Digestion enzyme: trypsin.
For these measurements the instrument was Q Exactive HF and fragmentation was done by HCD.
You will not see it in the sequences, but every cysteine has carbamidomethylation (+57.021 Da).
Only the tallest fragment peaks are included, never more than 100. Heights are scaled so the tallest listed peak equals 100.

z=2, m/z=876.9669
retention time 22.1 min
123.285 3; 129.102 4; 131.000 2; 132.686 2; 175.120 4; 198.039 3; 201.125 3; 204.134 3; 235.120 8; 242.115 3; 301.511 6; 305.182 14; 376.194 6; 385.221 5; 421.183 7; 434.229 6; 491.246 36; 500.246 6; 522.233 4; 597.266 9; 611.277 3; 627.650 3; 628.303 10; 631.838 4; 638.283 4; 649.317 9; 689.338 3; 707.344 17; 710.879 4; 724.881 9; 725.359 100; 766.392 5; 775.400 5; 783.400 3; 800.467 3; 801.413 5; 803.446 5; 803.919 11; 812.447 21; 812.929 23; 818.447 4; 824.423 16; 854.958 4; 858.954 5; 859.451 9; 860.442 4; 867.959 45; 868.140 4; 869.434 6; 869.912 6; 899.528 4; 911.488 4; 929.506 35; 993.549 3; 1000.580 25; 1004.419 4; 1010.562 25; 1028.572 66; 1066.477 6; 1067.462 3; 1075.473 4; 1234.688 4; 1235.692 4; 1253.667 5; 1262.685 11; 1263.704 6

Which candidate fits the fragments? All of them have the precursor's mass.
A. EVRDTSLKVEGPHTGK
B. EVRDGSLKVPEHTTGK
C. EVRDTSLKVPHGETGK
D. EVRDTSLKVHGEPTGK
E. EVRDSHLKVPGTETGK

C, i.e. EVRDTSLKVPHGETGK. Totals of matched b and y ions: 14 for A, 9 for B, 19 for C, 14 for D and 11 for E.

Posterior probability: 99%
Assignments: {"y1-H2O": 129.102, "a2": 201.125, "y2": 204.134, "PH internal": 235.120, "y3": 305.182, "b3": 385.221, "PHGE internal": 421.183, "y4": 434.229, "y5": 491.246, "b4": 500.246, "PHGET internal": 522.233, "y6-NH3": 611.277, "y6": 628.303, "b11(2+)": 631.838, "y7-H2O": 707.344, "b13(2+)": 724.881, "y7": 725.359, "b14-H2O(2+)": 766.392, "b14(2+)": 775.400, "b7-H2O": 783.400, "b7": 801.413, "y15-H2O(2+)": 803.446, "b15(2+)": 803.919, "y15(2+)": 812.447, "y8": 824.423, "parent-H2O(2+)": 867.959, "b8-H2O": 911.488, "b8": 929.506, "a9": 1000.580, "b9-H2O": 1010.562, "b9": 1028.572, "a11": 1234.688, "y12-H2O": 1235.692, "y12": 1253.667, "b11": 1262.685}